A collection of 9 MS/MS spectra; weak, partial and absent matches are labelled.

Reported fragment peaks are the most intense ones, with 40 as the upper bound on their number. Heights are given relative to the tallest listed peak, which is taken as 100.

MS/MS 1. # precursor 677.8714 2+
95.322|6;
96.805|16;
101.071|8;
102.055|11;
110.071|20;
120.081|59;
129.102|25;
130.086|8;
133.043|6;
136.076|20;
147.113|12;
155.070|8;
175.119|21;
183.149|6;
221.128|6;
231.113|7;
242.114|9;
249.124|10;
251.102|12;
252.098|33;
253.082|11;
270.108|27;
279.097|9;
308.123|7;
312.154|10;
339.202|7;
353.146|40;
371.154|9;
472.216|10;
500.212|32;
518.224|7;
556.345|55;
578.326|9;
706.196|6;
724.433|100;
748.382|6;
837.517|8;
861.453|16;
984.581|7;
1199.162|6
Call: (+57.02)-DPTFIPAPIQAK (toss-up); D(+57.02)PTFIPAPIQAK (long shot)
The site of the modification is ambiguous.
Identified fragments (top candidate):
147.113 y(1)
556.345 y(5)
724.433 y(7)
837.517 y(8)
984.581 y(9)
270.108 b(2)
371.154 b(3)
518.224 b(4)
129.102 y(1)-H2O
130.086 y(1)-NH3
252.098 b(2)-H2O
353.146 b(3)-H2O
500.212 b(4)-H2O
242.114 a(2)
221.128 int. TF-CO
231.113 int. TF-H2O
249.124 int. TF
339.202 int. PIQ
578.326 int. PAPIQA
101.071 Imm-Q
120.081 Imm-F

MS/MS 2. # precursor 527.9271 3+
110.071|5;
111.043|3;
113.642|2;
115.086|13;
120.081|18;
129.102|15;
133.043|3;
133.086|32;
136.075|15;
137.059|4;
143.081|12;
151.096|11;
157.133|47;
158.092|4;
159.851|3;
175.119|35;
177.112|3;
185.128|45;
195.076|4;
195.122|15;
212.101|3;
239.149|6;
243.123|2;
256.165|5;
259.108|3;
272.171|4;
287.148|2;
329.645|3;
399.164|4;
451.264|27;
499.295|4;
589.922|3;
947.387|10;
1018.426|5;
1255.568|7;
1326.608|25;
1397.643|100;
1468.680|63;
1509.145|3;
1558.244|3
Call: LAAAVSNFGYDLYR, carrying a sodium ion in place of a proton (+21.982 Da) at an undetermined site (toss-up)
Identified fragments:
175.119 y(1)
451.264 y(3)
1255.568 y(10)
1326.608 y(11)
1397.643 y(12)
1468.680 y(13)
185.128 b(2)
256.165 b(3)
158.092 y(1)-NH3
157.133 a(2)
115.086 int. AA-CO
143.081 int. AA
120.081 Imm-F
136.075 Imm-Y

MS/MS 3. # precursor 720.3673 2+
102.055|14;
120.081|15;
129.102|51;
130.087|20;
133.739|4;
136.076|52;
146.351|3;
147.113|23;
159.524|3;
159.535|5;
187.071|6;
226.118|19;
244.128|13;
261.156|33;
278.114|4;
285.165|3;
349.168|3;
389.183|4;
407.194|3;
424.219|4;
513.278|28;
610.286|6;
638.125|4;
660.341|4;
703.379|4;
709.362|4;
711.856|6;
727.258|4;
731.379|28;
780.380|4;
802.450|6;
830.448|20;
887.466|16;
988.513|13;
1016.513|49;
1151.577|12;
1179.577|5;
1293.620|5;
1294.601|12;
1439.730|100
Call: (+57.02)-RALDFAVGEYNK (toss-up); RALD(+57.02)FAVGEYNK (long shot)
The site of the modification is ambiguous.
Identified fragments (top candidate):
147.113 y(1)
261.156 y(2)
424.219 y(3)
610.286 y(5)
709.362 y(6)
780.380 y(7)
285.165 b(2)
513.278 b(4)
660.341 b(5)
731.379 b(6)
830.448 b(7)
887.466 b(8)
1016.513 b(9)
1179.577 b(10)
1293.620 b(11)
129.102 y(1)-H2O
130.087 y(1)-NH3
244.128 y(2)-NH3
407.194 y(3)-NH3
988.513 a(9)
1151.577 a(10)
711.856 p-NH3++
1439.730 p
187.071 int. GE
278.114 int. YN
102.055 Imm-E
120.081 Imm-F
136.076 Imm-Y

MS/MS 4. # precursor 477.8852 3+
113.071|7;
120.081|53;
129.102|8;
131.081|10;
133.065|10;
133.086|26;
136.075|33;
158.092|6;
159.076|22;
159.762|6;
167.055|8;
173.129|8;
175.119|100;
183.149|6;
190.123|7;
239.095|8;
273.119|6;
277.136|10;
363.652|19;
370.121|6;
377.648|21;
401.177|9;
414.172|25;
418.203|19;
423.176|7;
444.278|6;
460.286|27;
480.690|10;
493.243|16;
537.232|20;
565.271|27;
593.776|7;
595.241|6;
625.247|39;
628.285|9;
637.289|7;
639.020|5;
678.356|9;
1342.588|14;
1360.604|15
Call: ASSIIDELFQDR + a calcium ion in place of two protons (+37.947 Da) (site open) (very likely)
Taxon: Homo sapiens
Identified fragments:
175.119 y(1)
418.203 y(3)
565.271 y(4)
678.356 y(5)
423.176 y(6)++
480.690 y(7)++
537.232 y(8)++
593.776 y(9)++
637.289 y(10)++
1360.604 y(11)
159.076 b(2)
158.092 y(1)-NH3
273.119 y(2)-NH3
401.177 y(3)-NH3
414.172 y(6)-H2O++
628.285 y(10)-H2O++
1342.588 y(11)-H2O
131.081 a(2)
120.081 Imm-F

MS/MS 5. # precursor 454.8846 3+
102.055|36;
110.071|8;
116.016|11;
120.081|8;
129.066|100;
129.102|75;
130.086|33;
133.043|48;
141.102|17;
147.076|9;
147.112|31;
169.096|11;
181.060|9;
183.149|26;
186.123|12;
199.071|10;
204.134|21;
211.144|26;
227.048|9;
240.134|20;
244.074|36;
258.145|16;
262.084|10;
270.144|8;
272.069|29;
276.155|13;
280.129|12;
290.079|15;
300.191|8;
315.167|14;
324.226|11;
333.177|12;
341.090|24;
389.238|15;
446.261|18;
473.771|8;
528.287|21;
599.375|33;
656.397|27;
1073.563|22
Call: EC(+57.02)C(+57.02)EK(+57.02)PLLEK (toss-up); EC(+57.02)C(+57.02)E(+57.02)KPLLEK (long shot)
The site of the modification is ambiguous.
Identified fragments (top candidate):
147.112 y(1)
276.155 y(2)
389.238 y(3)
599.375 y(5)
300.191 y(5)++
1073.563 y(8)
290.079 b(2)
129.102 y(1)-H2O
130.086 y(1)-NH3
258.145 y(2)-H2O
272.069 b(2)-H2O
102.055 a(1)
262.084 a(2)
324.226 int. PLL
133.043 Imm-C(cam)

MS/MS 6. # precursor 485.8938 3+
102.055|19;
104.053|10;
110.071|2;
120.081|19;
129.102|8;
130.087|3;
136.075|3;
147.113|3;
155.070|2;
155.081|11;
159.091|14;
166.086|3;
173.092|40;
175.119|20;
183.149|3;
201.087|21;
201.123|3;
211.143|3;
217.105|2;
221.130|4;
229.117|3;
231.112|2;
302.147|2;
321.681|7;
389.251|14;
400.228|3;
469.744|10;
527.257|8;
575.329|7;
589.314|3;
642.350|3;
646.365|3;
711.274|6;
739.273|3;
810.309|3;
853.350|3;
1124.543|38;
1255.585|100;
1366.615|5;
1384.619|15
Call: AEMADQAAAWLTR, carrying a sodium ion in place of a proton (+21.982 Da) at an undetermined site (very likely)
Taxon: Homo sapiens
Identified fragments:
175.119 y(1)
389.251 y(3)
575.329 y(4)
646.365 y(5)
527.257 y(9)++
1124.543 y(10)
1255.585 y(11)
1384.619 y(12)
201.087 b(2)
739.273 b(7)
810.309 b(8)
1366.615 y(12)-H2O
173.092 a(2)
711.274 a(7)
102.055 Imm-E
104.053 Imm-M
159.091 Imm-W

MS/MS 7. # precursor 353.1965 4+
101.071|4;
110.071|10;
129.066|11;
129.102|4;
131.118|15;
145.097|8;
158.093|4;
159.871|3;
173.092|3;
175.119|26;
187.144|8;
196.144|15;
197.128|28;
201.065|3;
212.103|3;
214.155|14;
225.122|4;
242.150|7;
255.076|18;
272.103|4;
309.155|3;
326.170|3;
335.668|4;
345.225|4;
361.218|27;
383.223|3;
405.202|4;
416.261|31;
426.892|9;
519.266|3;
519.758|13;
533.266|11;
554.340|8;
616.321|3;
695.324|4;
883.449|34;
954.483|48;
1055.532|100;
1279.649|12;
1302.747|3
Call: LQITAGRHGDSVR (near certain)
Modified residues: none
Precursor error: +2.4 ppm
Cleavages seen: 8 of 12
Taxon: Homo sapiens
Identified fragments:
175.119 y(1)
361.218 y(3)
533.266 y(5)
335.668 y(6)++
883.449 y(8)
954.483 y(9)
1055.532 y(10)
242.150 b(2)
158.093 y(1)-NH3
405.202 y(7)-NH3++
519.266 y(10)-H2O++
519.758 y(10)-NH3++
1279.649 y(12)-NH3
225.122 b(2)-NH3
214.155 a(2)
129.066 int. AG
145.097 int. TA-CO
173.092 int. TA
101.071 Imm-Q
110.071 Imm-H

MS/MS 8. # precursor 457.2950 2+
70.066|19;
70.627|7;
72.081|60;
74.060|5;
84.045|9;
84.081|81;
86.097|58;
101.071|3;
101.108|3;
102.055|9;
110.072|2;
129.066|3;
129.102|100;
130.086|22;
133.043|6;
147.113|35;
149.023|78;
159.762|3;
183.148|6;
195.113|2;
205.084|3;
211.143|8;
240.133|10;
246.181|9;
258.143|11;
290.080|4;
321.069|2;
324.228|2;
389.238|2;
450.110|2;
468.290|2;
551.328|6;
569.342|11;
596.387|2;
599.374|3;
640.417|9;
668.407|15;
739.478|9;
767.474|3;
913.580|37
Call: unknown

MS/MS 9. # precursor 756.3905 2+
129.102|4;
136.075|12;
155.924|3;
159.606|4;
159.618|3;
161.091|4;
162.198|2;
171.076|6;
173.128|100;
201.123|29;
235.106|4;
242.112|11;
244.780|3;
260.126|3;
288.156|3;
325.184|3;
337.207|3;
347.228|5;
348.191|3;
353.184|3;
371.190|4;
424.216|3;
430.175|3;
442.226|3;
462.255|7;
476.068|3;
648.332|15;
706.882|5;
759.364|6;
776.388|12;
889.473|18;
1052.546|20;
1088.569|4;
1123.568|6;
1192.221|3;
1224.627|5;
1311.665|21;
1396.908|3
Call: SISTAYLQWS(+27.99)SLK (very likely)
Modified residues: formylation on S10
Precursor error: -0.2 ppm
Cleavages seen: 9 of 12
Identified fragments:
347.228 y(3)
462.255 y(4)
648.332 y(5)
776.388 y(6)
889.473 y(7)
1052.546 y(8)
1123.568 y(9)
1224.627 y(10)
1311.665 y(11)
201.123 b(2)
288.156 b(3)
129.102 y(1)-H2O
759.364 y(6)-NH3
371.190 b(4)-H2O
442.226 b(5)-H2O
173.128 a(2)
235.106 int. AY
242.112 int. STA-H2O
260.126 int. STA
348.191 int. AYL
430.175 int. QWS(+27.99)
136.075 Imm-Y

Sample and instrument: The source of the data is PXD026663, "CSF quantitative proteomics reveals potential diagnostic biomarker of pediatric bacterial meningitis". Biological source: Homo sapiens. Label-free proteomics of cerebrospinal fluid from children with bacterial meningitis, viral meningitis and non-infected hospital controls. The aim is to find proteins that distinguish bacterial meningitis from the other groups as diagnostic biomarkers. Cleaved with trypsin. Note that the instrument was Q Exactive. The peak lists were processed by MaxQuant, which moves fragments of known charge to their 1+ m/z.